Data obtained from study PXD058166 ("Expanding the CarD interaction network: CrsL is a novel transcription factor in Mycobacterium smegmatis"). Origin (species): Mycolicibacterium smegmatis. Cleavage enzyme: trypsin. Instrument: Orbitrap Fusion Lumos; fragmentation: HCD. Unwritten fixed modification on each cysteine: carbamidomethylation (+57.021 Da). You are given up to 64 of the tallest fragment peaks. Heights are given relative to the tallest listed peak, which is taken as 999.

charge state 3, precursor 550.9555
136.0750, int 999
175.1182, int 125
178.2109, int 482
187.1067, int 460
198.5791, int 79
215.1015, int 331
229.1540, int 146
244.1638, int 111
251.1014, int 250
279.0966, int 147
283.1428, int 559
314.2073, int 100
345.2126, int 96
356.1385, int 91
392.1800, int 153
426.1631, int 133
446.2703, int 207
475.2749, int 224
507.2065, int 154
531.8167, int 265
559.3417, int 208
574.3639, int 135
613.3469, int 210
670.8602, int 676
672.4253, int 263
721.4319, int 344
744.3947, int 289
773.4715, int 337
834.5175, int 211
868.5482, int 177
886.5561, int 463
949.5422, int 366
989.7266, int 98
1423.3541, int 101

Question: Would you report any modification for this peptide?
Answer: No, none to report.

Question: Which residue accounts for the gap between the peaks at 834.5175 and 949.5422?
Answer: A residue mass of 115.0269, that of aspartate (D), matches the observed gap of 115.0247.

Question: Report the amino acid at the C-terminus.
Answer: Residue: arginine (R).

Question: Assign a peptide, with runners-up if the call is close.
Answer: {"YFDYLDIFKATVR": 0.99}

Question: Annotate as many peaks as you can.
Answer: 136.0750 is imm(Y), 175.1182 is y(1), 251.1014 is int DY-CO, 279.0966 is int DY, 283.1428 is a(2), 392.1800 is int DYL, 426.1631 is b(3), 446.2703 is y(4), 475.2749 is y(8)++, 507.2065 is int DYLD, 531.8167 is y(9)++, 574.3639 is y(5), 613.3469 is y(10)++, 670.8602 is y(11)++, 721.4319 is y(6), 744.3947 is y(12)++, 834.5175 is y(7), 949.5422 is y(8)

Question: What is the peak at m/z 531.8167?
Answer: The ion at m/z 531.8167 is y(9)++, corresponding to the last 9 residues (LDIFKATVR), charge 2+.

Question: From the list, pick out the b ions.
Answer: b3.